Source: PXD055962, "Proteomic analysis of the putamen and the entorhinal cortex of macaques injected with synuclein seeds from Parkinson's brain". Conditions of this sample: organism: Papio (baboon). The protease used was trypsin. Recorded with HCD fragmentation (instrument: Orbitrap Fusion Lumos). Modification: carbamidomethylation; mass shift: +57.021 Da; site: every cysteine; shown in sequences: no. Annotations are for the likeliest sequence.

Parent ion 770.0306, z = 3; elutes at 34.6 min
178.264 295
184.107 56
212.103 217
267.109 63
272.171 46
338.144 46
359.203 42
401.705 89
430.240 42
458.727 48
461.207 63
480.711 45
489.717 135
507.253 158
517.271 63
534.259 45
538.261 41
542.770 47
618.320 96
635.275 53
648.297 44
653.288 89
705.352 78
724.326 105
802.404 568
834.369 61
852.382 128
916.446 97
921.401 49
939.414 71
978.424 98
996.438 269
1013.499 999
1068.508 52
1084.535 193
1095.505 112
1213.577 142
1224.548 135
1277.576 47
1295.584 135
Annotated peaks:
y2 +PR	272.171
y3 +S	359.203
y4 +A	430.240
y5 +S	517.271
y6 +T	618.320
y7 +S	705.352
y8 +P	802.404
y8(2+)	401.705
y9 +N	916.446
y9(2+)	458.727
y10 +P	1013.499
y10(2+)	507.253
y11 +A	1084.535
y11(2+)	542.770
y12 +E	1213.577
b2 +EH	267.109
b3 +A	338.144
b5 +SI	538.261
b6 +D	653.288
b7 +A	724.326
b8 +Q	852.382
b9 +S	939.414
b10 +G	996.438
b11 +V	1095.505
b12 +E	1224.548
b13 +A	1295.584
b13(2+)	648.297
y11-NH3(2+)	534.259
b6-H2O	635.275
b8-H2O	834.369
b9-H2O	921.401
b9-H2O(2+)	461.207
b10-H2O	978.424
b10-H2O(2+)	489.717
b13-H2O	1277.576
internal PN-CO	184.107
internal PN	212.103
Interpretation: EHASIDAQSGVEAPNPSTSASPR - 0.99
Modified residues: none; Chemical formula: C94H150N30O38; Share of listed intensity explained: 92%; Bond coverage: 19 of 22; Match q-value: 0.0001; From protein: NAD-dependent protein deacetylase (SIRT2, A0A0A0MVF2); Location: 348-370; Precursor neutral mass: 2307.070 Da; Residues whose order the peaks leave open: E1-H2, S4-I5, P22-R23